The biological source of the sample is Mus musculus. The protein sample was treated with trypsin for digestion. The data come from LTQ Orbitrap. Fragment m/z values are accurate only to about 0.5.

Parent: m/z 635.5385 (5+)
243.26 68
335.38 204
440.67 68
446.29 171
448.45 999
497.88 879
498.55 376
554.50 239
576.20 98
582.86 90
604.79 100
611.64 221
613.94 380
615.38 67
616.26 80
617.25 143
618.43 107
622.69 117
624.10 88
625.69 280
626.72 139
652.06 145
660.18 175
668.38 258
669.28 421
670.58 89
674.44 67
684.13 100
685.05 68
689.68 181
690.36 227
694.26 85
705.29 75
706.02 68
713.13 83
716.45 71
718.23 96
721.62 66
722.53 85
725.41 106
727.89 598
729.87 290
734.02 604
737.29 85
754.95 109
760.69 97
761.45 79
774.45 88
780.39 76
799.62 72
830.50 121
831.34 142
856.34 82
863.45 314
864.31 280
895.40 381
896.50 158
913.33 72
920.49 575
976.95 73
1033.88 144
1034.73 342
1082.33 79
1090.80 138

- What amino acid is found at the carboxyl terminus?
  Arginine (R).

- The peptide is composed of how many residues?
  It has 25 residues.

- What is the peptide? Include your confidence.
  NQLFLFKDEKYWLINNLVPEPHYPR
Posterior probability: 0.99
Not ruled out: none close

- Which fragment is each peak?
  669.28 y5, 335.38 y5 2+, 895.40 y7, 448.45 y7 2+, 497.88 y8 2+, 554.50 y9 2+, 668.38 y11 2+, 243.26 b2, 616.26 b5, 446.29 b7 2+, 863.45 b13 2+, 576.20 b13 3+, 920.49 b14 2+, 613.94 b14 3+, 976.95 b15 2+, 1090.80 b17 2+, 727.89 b17 3+, 760.69 b18 3+, 780.39 y6-H2O, 896.50 y7 isotope

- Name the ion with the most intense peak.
  m/z 448.45 corresponds to y7 2+, i.e. the last 7 residues (PEPHYPR), charge 2+.